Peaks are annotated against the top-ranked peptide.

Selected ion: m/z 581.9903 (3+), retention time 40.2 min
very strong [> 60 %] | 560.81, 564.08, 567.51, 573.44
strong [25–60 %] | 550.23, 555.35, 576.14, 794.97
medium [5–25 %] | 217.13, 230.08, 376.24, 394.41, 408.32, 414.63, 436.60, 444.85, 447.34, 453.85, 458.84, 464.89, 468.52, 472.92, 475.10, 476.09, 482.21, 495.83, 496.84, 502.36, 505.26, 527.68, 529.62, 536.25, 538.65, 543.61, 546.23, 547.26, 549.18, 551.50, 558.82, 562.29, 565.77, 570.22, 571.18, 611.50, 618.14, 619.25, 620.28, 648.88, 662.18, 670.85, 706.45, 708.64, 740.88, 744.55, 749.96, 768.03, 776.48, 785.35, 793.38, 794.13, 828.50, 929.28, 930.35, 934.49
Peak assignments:
mz,ion
408.32,b5 2+
414.63,y8 2+
458.84,b6 2+
482.21,b2-H2O
505.26,y5
564.08,b8 2+
576.14,precursor-H2O 3+
611.50,b9-H2O 2+ or b3-H2O
620.28,b9 2+
670.85,b10 2+
706.45,b11 2+
749.96,b12 2+
776.48,b13-H2O 2+
785.35,b13 2+
828.50,y8
Top candidate: [TMT6plex]-NREGETPLLTASAR
Match probability: 0.99
Chemical formula: C70[13C]4H127N22[15N]O25; Theoretical neutral mass: 1742.9478 Da; Intensity explained: 24%; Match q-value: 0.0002; Protein match: Death-associated protein kinase 1 (DAPK1, P53355); Location: 508-521; Species: Homo sapiens; Residues the ladder does not order: N1-E5, P7-L8

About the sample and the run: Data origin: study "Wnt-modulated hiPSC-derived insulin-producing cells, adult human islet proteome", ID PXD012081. Organism of origin: Homo sapiens. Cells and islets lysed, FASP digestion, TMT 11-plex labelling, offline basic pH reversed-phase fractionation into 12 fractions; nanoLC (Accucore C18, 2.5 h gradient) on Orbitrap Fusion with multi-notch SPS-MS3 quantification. The sample: run type: fraction series; material: hiPSC-derived pancreatic endocrine cells and adult pancreatic islets (mixed in TMT pool); extract: basic pH reversed-phase peptide fraction. Digestion of the proteins employed trypsin. How were the spectra acquired? On Orbitrap Fusion, using CID. Fragment m/z values are accurate only to about 0.5.